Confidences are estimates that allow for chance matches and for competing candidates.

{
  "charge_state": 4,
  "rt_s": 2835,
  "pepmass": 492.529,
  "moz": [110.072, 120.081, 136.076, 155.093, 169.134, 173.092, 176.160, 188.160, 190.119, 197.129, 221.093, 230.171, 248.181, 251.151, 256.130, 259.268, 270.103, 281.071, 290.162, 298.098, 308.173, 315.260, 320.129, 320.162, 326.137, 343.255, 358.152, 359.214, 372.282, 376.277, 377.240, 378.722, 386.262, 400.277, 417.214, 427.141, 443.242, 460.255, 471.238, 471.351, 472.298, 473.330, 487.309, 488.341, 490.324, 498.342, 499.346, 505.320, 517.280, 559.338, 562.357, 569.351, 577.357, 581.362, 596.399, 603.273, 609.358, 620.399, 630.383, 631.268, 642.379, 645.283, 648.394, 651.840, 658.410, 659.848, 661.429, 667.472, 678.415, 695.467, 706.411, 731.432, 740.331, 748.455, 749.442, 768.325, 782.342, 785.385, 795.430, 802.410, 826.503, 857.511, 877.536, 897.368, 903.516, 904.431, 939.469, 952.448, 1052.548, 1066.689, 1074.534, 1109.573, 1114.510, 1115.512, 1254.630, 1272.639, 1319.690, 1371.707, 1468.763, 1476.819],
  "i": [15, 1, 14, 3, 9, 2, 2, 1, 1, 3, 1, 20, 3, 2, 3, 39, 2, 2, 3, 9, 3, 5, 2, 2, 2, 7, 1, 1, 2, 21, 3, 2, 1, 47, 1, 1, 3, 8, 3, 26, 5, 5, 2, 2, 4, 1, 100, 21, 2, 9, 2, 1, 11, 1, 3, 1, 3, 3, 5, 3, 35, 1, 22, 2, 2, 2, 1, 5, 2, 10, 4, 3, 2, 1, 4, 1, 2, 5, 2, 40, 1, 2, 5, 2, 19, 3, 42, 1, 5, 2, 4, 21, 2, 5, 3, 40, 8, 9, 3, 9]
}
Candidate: [TMT6plex]-IGVPVYGIHC[Carbamidomethyl]HEK[TMT6plex]
Assignment confidence: 99%
Modifications: a TMT 6/10/11-plex tag on the N-terminus, carbamidomethylation on C10 and a TMT 6/10/11-plex tag on K13
Chemical formula: C84[13C]8H145N21[15N]2O22S
Backbone bonds with an ion: 12 of 12
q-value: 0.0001
Species: Bacillus subtilis
Observed mass: 1966.087 Da
Marked peaks:
immonium H	110.072
immonium Y	136.076
VP-CO internal	169.134
VP internal	197.129
YG internal	221.093
whole tag	230.171
IH internal	251.151
HC[Carbamidomethyl]-CO internal	270.103
HC[Carbamidomethyl] internal	298.098
GIH internal	308.173
a1+	315.260
VYG internal	320.162
b1+	343.255
a2+	372.282
y1+	376.277
b2+	400.277
PVYG internal	417.214
C[Carbamidomethyl]HE internal	427.141
YGIH internal	471.238
a3+	471.351
y2-H2O+	487.309
b3+	499.346
y2+	505.320
b4+	596.399
y3+	642.379
a5+	667.472
b5+	695.467
y4-NH3+	785.385
y4+	802.410
y5+	939.469
y6+	1052.548
y7+	1109.573
y8-H2O+	1254.630
y8+	1272.639
y9+	1371.707
y10+	1468.763

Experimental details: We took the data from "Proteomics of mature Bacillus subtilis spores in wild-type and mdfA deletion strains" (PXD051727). Sample from Bacillus subtilis PY79. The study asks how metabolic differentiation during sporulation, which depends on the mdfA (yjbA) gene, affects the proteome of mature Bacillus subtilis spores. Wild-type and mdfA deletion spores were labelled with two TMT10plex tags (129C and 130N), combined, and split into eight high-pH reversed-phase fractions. Conditions of this sample: strain: PY79; material: mature spores; extract: high pH reversed-phase peptide fraction; fraction: 5. Digestion was done with trypsin. What were the spectra measured on? Orbitrap Fusion.